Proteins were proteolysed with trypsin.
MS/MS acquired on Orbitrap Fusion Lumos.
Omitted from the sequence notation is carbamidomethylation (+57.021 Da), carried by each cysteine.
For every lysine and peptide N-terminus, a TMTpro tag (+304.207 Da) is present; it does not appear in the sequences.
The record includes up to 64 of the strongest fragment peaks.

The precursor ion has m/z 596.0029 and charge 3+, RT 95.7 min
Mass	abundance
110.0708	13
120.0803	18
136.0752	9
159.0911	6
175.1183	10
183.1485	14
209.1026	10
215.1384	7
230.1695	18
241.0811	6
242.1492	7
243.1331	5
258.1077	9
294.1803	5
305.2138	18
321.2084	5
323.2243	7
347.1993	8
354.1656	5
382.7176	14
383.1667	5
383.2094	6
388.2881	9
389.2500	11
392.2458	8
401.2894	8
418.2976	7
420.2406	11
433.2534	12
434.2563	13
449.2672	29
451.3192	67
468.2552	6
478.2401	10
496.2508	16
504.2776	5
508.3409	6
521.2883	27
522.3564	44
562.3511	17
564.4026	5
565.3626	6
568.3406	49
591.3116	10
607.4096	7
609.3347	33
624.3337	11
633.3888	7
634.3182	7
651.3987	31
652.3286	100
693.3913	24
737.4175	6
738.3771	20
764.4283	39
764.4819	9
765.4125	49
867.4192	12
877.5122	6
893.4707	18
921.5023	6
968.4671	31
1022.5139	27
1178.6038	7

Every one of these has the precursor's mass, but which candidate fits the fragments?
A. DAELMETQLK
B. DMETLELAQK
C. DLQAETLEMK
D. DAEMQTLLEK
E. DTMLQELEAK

E

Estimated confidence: very strong, 99%
Assignments: 215.14 is EL-CO internal; 242.15 is LQ internal; 243.13 is EL internal; 258.11 is QE internal; 305.21 is cleaved tag; 392.25 is a1; 420.24 is b1; 451.32 is y1; 521.29 is b2; 522.36 is y2; 624.33 is a3; 633.39 is y3-H2O; 634.32 is b3-H2O; 651.40 is y3; 652.33 is b3; 737.42 is a4; 764.48 is y4; 765.41 is b4; 893.47 is b5; 1022.51 is b6